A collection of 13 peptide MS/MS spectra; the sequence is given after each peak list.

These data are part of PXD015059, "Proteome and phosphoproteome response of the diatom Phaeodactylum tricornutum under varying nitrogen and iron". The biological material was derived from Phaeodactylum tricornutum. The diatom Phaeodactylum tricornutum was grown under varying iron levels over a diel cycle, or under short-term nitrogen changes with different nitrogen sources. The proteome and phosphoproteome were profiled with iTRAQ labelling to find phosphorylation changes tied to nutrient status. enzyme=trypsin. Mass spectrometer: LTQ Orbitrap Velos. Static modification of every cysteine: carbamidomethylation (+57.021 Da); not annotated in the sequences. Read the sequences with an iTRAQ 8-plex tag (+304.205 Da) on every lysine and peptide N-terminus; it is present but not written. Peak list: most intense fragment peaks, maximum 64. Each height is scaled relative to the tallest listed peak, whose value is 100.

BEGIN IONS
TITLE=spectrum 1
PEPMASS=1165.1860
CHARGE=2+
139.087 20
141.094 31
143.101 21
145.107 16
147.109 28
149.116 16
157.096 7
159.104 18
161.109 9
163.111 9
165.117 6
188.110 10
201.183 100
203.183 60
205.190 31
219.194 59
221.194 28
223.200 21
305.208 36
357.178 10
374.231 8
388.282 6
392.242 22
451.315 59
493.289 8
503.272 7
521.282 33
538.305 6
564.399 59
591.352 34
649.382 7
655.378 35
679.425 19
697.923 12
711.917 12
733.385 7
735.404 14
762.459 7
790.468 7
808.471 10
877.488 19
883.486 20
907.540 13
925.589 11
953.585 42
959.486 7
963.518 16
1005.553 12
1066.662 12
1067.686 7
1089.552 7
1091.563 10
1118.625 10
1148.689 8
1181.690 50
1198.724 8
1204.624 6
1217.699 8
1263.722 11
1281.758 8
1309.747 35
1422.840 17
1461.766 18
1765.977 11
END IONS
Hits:
#1 SEKIDQIVEDLK - 99%
What each peak is:
ion	m/z
y1+	451.32
y2+	564.40
y3+	679.43
y4+	808.47
y5+	907.54
y7+	1148.69
y8+	1263.72
b1+	392.24
b2+	521.28
b3+	953.59
b4+	1066.66
b5+	1181.69
b6+	1309.75
b6++	655.38
b7+	1422.84
b7++	711.92
b10+	1765.98
b10++	883.49
y4-H2O+	790.47
b2-H2O+	503.27
a2+	493.29
a3+	925.59
a6+	1281.76
cleaved tag	305.21

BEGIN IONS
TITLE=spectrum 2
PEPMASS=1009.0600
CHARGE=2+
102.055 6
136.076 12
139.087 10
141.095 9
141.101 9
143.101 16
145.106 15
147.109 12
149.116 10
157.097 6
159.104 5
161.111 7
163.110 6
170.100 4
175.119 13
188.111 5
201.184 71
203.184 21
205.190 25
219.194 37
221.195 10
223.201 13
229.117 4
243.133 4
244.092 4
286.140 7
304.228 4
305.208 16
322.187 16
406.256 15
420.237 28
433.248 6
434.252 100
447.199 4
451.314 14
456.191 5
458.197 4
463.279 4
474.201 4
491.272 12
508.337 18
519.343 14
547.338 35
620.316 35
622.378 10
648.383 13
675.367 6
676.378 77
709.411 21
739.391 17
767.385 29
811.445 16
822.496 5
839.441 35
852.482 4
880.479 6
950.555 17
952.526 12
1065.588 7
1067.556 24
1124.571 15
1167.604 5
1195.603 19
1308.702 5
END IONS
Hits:
#1 ELEYLDGAISNGK - 99%
What each peak is:
ion	m/z
y1+	451.31
y2+	508.34
y3+	622.38
y4+	709.41
y5+	822.50
y7+	950.56
y8+	1065.59
b1+	434.25
b2+	547.34
b3+	676.38
b4+	839.44
b5+	952.53
b6+	1067.56
b7+	1124.57
b8+	1195.60
b9+	1308.70
a1+	406.26
a2+	519.34
a3+	648.38
a4+	811.45
int(LD)	229.12
int(LE)	243.13
int(DGA)	244.09
int(LDG)	286.14
immonium E	102.06
immonium Y	136.08

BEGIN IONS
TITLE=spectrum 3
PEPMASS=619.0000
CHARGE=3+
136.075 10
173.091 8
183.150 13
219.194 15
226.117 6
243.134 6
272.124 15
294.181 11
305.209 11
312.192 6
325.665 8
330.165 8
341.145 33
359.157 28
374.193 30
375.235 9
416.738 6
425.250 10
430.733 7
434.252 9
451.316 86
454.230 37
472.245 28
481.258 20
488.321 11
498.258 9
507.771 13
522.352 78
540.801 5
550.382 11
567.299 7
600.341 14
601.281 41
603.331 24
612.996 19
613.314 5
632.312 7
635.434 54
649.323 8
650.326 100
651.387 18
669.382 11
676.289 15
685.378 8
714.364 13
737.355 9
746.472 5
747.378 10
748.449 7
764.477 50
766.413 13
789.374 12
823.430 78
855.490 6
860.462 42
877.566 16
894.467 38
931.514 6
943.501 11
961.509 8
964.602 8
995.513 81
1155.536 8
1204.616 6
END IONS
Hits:
#1 ESEPITAGDYILSR - 99%
What each peak is:
ion	m/z
y3+	375.24
y4+	488.32
y5+	651.39
y6+	766.41
y7+	823.43
y8+	894.47
y9+	995.51
y9++	498.26
y11++	603.33
b1+	434.25
b3+	650.33
b4+	747.38
b5+	860.46
b6+	961.51
b9+	1204.62
b3-H2O+	632.31
b6-H2O+	943.50
precursor-H2O+++	613.00
precursor-NH3+++	613.31
int(PIT-H2O)	294.18
int(PIT)	312.19
immonium Y	136.08

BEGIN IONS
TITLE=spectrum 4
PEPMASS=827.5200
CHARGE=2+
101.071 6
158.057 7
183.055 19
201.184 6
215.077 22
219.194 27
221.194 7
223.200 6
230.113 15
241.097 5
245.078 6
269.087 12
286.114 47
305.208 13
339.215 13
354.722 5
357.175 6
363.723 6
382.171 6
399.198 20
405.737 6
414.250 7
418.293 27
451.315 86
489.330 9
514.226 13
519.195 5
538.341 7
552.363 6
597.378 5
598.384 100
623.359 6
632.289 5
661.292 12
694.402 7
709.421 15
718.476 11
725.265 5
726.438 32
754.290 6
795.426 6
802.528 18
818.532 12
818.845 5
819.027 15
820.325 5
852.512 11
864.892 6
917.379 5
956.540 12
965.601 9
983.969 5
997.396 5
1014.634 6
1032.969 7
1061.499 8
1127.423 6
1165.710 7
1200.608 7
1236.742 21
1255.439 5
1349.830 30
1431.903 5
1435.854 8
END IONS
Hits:
#1 IASLISLNSK - 99%
What each peak is:
ion	m/z
y1+	451.32
y2+	538.34
y5+	852.51
y6+	965.60
y8+	1165.71
y9+	1236.74
b1+	418.29
b2+	489.33
b5+	802.53
cleaved tag	305.21

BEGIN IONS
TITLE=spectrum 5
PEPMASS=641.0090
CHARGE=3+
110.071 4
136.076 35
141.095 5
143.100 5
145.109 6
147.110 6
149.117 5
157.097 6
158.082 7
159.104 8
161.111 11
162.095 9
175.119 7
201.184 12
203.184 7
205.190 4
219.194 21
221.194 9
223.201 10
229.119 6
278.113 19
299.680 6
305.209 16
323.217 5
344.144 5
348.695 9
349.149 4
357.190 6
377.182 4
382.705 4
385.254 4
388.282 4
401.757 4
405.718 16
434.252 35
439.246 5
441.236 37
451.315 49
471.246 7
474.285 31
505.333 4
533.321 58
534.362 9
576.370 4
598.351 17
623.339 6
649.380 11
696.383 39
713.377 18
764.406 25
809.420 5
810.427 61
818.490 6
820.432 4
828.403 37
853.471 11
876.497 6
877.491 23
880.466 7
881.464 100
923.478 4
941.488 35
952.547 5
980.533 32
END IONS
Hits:
#1 EVYNAVLDDM[Oxidation]K - 99%
What each peak is:
ion	m/z
y1+	451.32
y2+	598.35
y2++	299.68
y3+	713.38
y3++	357.19
y4+	828.40
y5+	941.49
y5++	471.25
b1+	434.25
b2+	533.32
b3+	696.38
b4+	810.43
b5+	881.46
b6+	980.53
y3-CH4SO+	649.38
y4-CH4SO+	764.41
y5-CH4SO+	877.49
y5-H2O+	923.48
y5-CH4SO++	439.25
a5+	853.47
int(LD)	229.12
int(YN)	278.11
int(LDD)	344.14
int(YNA)	349.15
int(VYN)	377.18
immonium Y	136.08
cleaved tag	305.21

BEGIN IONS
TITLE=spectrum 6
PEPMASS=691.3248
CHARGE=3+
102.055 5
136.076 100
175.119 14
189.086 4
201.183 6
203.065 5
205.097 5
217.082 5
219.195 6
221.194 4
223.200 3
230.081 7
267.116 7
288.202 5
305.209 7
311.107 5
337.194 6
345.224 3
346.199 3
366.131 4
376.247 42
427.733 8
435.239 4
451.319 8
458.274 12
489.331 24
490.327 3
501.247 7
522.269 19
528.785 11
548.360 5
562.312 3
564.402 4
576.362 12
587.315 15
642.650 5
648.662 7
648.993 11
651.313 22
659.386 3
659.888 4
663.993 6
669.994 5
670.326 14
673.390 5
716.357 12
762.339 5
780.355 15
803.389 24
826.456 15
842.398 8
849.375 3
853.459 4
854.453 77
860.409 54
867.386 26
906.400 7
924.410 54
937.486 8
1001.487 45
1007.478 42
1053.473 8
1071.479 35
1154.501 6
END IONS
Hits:
#1 ALSDYM[Oxidation]FGSEESM[Oxidation]IR - 99%
What each peak is:
ion	m/z
y1+	175.12
y2+	288.20
y3+	435.24
y4+	522.27
y5+	651.31
y6+	780.36
y7+	867.39
y8+	924.41
y9+	1071.48
b1+	376.25
b2+	489.33
b3+	576.36
b5+	854.45
b6+	1001.49
y4-CH4SO+	458.27
y5-CH4SO+	587.32
y6-CH4SO+	716.36
y6-H2O+	762.34
y7-CH4SO+	803.39
y7-H2O+	849.38
y8-CH4SO+	860.41
y8-H2O+	906.40
y9-CH4SO+	1007.48
y9-H2O+	1053.47
b4-H2O+	673.39
b6-CH4SO+	937.49
a5+	826.46
precursor-CH4SO+++	669.99
int(SE-CO)	189.09
int(SD)	203.07
int(FG)	205.10
int(SE)	217.08
int(YM[Oxidation])	311.11
int(SDY)	366.13
immonium E	102.06
immonium Y	136.08

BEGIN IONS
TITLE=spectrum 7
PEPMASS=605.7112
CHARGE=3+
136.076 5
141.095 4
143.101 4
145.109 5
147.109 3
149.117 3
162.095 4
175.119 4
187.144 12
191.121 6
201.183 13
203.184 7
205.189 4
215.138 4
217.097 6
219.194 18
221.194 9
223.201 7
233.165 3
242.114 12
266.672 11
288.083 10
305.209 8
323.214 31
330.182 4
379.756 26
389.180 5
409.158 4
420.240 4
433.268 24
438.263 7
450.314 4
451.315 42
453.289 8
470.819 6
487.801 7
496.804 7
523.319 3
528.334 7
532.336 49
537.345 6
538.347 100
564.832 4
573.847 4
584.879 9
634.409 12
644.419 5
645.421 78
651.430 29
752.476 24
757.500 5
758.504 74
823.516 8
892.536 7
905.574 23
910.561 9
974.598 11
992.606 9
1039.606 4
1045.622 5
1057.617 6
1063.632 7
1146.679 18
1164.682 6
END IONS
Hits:
#1 QVLLFSATLSK - 99%
What each peak is:
ion	m/z
y1+	451.32
y2+	538.35
y3+	651.43
y4+	752.48
y5+	823.52
y7+	1057.62
b1+	433.27
b2+	532.34
b3+	645.42
b4+	758.50
b5+	905.57
b6+	992.61
b7+	1063.63
b8+	1164.68
y3-NH3+	634.41
y6-H2O+	892.54
y7-H2O+	1039.61
b6-H2O+	974.60
b7-H2O+	1045.62
b8-H2O+	1146.68
int(TL-CO)	187.14
int(TL)	215.14
cleaved tag	305.21

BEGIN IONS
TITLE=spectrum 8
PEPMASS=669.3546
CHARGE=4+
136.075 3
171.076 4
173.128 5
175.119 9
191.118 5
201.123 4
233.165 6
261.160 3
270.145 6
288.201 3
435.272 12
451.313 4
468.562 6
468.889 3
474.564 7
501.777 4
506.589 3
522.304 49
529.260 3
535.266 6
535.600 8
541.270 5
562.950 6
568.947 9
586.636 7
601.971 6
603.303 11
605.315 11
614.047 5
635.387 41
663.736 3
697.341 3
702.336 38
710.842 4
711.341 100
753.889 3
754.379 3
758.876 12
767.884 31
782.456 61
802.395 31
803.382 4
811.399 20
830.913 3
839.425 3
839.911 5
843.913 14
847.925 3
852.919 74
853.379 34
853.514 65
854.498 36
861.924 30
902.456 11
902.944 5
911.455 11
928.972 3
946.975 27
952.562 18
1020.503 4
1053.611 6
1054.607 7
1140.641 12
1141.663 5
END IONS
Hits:
#1 NADLRDSEESISTVAFLSFLR - 99%
What each peak is:
ion	m/z
y1+	175.12
y2+	288.20
y3+	435.27
y4+	522.30
y5+	635.39
y6+	782.46
y8+	952.56
y9+	1053.61
y10+	1140.64
b3+	605.32
b8++	603.30
b10++	711.34
b11++	767.88
b12++	811.40
b13++	861.92
b14++	911.46
b15++	946.98
b16++	1020.50
b10-H2O++	702.34
b11-H2O++	758.88
b12-H2O++	802.40
b13-H2O++	852.92
b14-H2O++	902.46
b14-NH3++	902.94
int(SI-CO)	173.13
int(SI)	201.12
int(FL-CO)	233.17
int(FL)	261.16
y9+ iso1	1054.61

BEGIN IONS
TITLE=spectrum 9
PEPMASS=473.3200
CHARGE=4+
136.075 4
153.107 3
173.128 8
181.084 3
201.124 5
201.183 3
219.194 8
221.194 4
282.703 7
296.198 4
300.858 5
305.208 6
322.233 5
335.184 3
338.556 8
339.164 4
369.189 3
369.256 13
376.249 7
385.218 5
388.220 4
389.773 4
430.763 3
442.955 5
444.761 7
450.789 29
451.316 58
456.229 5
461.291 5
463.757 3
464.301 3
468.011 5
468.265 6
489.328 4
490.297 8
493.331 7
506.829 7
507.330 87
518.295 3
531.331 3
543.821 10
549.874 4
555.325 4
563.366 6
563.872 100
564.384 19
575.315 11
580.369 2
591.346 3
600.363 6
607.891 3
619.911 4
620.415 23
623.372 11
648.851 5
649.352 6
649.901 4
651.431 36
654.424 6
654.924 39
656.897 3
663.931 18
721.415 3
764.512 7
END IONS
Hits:
#1 KYLLISLK - 99%
What each peak is:
ion	m/z
y1+	451.32
y2++	282.70
y3+	651.43
y4+	764.51
b1++	369.26
b2++	450.79
b3++	507.33
b4++	563.87
b5++	620.42
b6++	663.93
b6-H2O++	654.92
int(IS-CO)	173.13
int(IS)	201.12
immonium Y	136.08
cleaved tag	305.21

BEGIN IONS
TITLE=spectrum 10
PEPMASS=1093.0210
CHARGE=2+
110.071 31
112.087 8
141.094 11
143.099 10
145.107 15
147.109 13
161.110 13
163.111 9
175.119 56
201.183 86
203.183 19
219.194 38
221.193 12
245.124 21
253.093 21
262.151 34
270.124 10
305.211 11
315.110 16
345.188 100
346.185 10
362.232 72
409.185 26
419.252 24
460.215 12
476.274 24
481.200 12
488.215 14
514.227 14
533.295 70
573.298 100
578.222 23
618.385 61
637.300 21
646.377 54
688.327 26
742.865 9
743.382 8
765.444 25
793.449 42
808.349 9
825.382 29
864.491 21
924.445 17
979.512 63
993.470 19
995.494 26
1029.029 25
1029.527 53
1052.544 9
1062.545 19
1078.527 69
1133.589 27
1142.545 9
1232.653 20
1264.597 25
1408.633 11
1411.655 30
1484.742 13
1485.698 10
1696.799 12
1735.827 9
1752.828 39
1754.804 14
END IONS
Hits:
#1 GGGGIFADM[Oxidation]AVHDLDM[Oxidation]SR - 99%
What each peak is:
ion	m/z
y1+	175.12
y2+	262.15
y3+	409.19
y5+	637.30
b1+	362.23
b2+	419.25
b3+	476.27
b4+	533.30
b5+	646.38
b6+	793.45
b7+	864.49
b8+	979.51
y2-NH3+	245.12
y3-CH4SO+	345.19
y4-CH4SO+	460.22
y5-CH4SO+	573.30
y6-CH4SO+	688.33
y7-CH4SO+	825.38
y8-CH4SO+	924.45
y9-CH4SO+	995.49
b9-CH4SO+	1062.55
b10-CH4SO+	1133.59
b11-CH4SO+	1232.65
b13-CH4SO+	1484.74
a5+	618.39
int(HDLD)	481.20
immonium H	110.07
immonium R-NH3	112.09
cleaved tag	305.21

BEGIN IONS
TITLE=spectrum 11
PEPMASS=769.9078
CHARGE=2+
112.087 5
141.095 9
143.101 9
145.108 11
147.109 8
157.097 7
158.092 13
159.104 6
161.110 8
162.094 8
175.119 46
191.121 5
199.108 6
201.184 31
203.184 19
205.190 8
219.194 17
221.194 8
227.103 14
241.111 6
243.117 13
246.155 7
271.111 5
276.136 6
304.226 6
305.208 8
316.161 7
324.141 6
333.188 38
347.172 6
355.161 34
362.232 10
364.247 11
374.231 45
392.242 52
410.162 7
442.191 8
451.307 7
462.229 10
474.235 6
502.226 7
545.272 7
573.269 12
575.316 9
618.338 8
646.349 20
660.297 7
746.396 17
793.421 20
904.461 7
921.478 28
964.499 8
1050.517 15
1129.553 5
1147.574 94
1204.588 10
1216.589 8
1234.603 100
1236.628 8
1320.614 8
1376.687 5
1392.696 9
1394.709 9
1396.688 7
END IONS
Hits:
#1 SPEQFALESAR - 99%
What each peak is:
ion	m/z
y1+	175.12
y2+	246.16
y3+	333.19
y4+	462.23
y5+	575.32
y6+	646.35
y7+	793.42
y8+	921.48
y9+	1050.52
y10+	1147.57
b1+	392.24
b3+	618.34
b4+	746.40
b6+	964.50
y1-NH3+	158.09
y3-NH3+	316.16
y8-NH3+	904.46
y10-H2O+	1129.55
a1+	364.25
int(PE-CO)	199.11
int(PE)	227.10
int(QF)	276.14
int(QFA)	347.17
int(PEQ)	355.16
int(PEQF)	502.23
int(PEQFA)	573.27
immonium R-NH3	112.09

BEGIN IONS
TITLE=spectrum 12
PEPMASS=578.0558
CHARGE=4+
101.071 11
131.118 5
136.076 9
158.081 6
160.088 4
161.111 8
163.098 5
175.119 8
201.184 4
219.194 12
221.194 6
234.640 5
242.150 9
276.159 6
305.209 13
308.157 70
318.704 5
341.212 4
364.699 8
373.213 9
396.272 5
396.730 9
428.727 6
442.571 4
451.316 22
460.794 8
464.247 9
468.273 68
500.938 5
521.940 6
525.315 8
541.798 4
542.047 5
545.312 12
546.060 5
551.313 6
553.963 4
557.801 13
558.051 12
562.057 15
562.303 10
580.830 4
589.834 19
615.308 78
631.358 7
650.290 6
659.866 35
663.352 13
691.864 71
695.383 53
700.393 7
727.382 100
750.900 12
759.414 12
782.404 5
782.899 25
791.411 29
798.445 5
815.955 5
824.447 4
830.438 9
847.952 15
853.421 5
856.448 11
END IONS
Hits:
#1 YM[Oxidation]LQAGM[Oxidation]EEEALKR - 99%
What each peak is:
ion	m/z
y1+	175.12
y4++	396.27
y5++	460.79
y6++	525.32
y7++	589.83
y8++	663.35
y8+++	442.57
y9++	691.86
y10++	727.38
y11++	791.41
y12++	847.95
b1+	468.27
b2+	615.31
b4+	856.45
y7-H2O++	580.83
y8-CH4SO++	631.36
y9-CH4SO++	659.87
y10-CH4SO++	695.38
y11-CH4SO++	759.41
y11-H2O++	782.40
y11-NH3++	782.90
y12-CH4SO++	815.96
b2-CH4SO+	551.31
a3+	700.39
precursor-CH4SO++++	562.06
int(LQ)	242.15
immonium Q	101.07
immonium Y	136.08
cleaved tag	305.21
precursor-CH4SO++++ iso1	562.30

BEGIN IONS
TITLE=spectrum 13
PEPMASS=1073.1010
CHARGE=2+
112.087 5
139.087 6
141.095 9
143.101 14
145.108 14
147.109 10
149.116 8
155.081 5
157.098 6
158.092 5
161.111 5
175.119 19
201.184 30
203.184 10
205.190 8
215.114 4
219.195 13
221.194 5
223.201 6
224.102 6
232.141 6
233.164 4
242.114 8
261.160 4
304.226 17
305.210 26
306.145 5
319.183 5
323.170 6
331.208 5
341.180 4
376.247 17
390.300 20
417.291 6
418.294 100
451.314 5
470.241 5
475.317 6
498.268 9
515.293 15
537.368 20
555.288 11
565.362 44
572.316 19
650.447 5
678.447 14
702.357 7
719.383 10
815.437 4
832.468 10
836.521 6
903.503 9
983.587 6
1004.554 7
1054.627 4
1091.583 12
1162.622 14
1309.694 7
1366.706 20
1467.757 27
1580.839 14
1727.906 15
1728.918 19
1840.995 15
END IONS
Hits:
#1 LFLTGFASTALFGPSVGR - 99%
What each peak is:
ion	m/z
y1+	175.12
y2+	232.14
y3+	331.21
y5+	515.29
y6+	572.32
y7+	719.38
y8+	832.47
y9+	903.50
y10+	1004.55
y11+	1091.58
y12+	1162.62
y13+	1309.69
y14+	1366.71
y15+	1467.76
y16+	1580.84
y17+	1727.91
b1+	418.29
b2+	565.36
b3+	678.45
b5+	836.52
b6+	983.59
b7+	1054.63
y1-NH3+	158.09
y2-NH3+	215.11
y5-NH3+	498.27
y6-NH3+	555.29
y7-NH3+	702.36
y8-NH3+	815.44
a1+	390.30
a2+	537.37
a3+	650.45
int(GP)	155.08
int(VG)	157.10
int(GPS-H2O)	224.10
int(FL-CO)	233.16
int(GPS)	242.11
int(FL)	261.16
int(TGF)	306.15
int(GPSV)	341.18
immonium R-NH3	112.09
cleaved tag	305.21
y17+ iso1	1728.92